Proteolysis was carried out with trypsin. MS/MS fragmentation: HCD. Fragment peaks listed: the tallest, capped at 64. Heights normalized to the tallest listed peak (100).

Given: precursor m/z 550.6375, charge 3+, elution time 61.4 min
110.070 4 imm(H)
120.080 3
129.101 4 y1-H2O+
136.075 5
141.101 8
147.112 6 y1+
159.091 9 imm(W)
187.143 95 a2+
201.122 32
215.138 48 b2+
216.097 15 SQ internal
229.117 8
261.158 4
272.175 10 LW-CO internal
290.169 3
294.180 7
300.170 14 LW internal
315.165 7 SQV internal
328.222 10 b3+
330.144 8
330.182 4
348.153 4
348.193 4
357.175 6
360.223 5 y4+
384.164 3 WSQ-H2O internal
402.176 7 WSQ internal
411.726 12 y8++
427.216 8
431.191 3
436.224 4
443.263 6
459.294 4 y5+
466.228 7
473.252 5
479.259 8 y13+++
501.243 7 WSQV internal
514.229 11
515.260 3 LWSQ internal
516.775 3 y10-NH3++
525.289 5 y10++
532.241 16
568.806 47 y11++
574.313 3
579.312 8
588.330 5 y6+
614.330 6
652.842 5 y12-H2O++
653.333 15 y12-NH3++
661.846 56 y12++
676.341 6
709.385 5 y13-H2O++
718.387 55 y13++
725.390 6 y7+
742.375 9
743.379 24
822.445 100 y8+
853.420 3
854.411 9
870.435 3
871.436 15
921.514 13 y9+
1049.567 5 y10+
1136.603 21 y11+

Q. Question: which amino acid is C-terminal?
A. K, that is, lysine.

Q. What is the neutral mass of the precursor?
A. Neutral mass = 3 × (m/z − 1.00728) = 1648.891 Da.

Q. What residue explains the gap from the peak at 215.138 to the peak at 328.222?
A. The gap is 113.084, which matches leucine or isoleucine (L/I), residue mass 113.084.

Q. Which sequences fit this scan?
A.
1) TLLWSQVPHEVGGVK (99%)
Another precursor seems to contribute: DLQYIGDFK (2+), giving b2+ = 229.12; y2+ = 294.18; b3+ = 357.18; y4+ = 466.23; y5+ = 579.31; y6+ = 742.38; y7+ = 870.44